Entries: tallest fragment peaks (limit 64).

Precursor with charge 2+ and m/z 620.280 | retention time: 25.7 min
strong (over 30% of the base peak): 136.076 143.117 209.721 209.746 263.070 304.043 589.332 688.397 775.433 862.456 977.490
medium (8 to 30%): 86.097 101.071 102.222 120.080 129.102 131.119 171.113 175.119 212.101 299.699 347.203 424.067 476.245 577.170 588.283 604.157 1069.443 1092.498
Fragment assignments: 175.119 is y1, 347.203 is y3, 476.245 is y4, 589.332 is y5, 688.397 is y6, 775.433 is y7, 862.456 is y8, 977.490 is y9, 263.070 is b2, 588.283 is precursor-64(2+), 86.097 is immonium L/I
Peptide: M(ox)DDSSVLEATR
ID confidence: almost certain, 99%
Calculated mass: 1238.5449 Da; Explained intensity: 43%

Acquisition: Protease: trypsin. The mass spectrometer used for acquisition was Q Exactive HF.